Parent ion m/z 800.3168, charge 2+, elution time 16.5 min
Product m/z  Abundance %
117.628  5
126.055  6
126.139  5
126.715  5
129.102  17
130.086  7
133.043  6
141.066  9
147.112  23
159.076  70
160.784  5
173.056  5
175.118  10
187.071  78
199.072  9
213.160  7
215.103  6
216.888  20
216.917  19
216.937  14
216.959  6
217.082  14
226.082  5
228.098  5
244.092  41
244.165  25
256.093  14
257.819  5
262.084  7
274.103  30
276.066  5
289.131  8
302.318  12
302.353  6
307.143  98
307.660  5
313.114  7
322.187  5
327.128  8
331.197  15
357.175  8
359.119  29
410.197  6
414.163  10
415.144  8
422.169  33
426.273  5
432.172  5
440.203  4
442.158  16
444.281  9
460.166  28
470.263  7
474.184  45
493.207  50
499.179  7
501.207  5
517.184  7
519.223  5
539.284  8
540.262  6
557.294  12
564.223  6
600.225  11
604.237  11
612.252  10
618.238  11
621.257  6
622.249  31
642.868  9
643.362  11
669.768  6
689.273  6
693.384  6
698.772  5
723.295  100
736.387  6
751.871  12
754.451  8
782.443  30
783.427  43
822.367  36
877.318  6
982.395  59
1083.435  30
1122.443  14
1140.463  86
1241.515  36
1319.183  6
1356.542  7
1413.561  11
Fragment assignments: 147.112 (y1 +K), 307.143 (y2 +C(cam)), 422.169 (y3 +D), 493.207 (y4 +A), 622.249 (y5 +E), 723.295 (y6 +T), 822.367 (y7 +V), 982.395 (y8 +C(cam)), 1083.435 (y9 +T), 1140.463 (y10 +G), 1241.515 (y11 +T), 621.257 (y11 2+), 1356.542 (y12 +D), 1413.561 (y13 +G), 187.071 (b2 +DA), 244.092 (b3 +G), 359.119 (b4 +D), 460.166 (b5 +T), 517.184 (b6 +G), 618.238 (b7 +T), 129.102 (y1-H2O), 130.086 (y1-NH3), 289.131 (y2-H2O), 604.237 (y5-H2O), 1122.443 (y10-H2O), 612.252 (y11-H2O 2+), 669.768 (y12-H2O 2+), 698.772 (y13-NH3 2+), 226.082 (b3-H2O), 442.158 (b5-H2O), 499.179 (b6-H2O), 600.225 (b7-H2O), 159.076 (a2), 432.172 (a5), 173.056 (int(GD)), 199.072 (int(DT-H2O)), 217.082 (int(DT)), 256.093 (int(GDT-H2O)), 262.084 (int(TC(cam))), 274.103 (int(GDT)), 276.066 (int(DC(cam))), 133.043 (immonium C(cam))
Candidates, best first: {"DAGDTGTC(cam)VTEADC(cam)K": "very strong"}
Molecular formula: C60H98N18O29S2
Error: +0.1 ppm
Backbone bonds with an ion: 13 of 14
Observed mass: 1598.619 Da

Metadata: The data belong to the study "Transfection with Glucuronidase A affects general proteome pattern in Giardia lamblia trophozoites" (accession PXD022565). Species sampled: Giardia duodenalis assemblage B. Conditions of this sample: strain: WBC6; material: trophozoites; genotype: wild type (untransfected); medium: modified TYI-S-33. The enzyme used for digestion was trypsin. The instrument was Q Exactive HF, and the fragmentation method was HCD.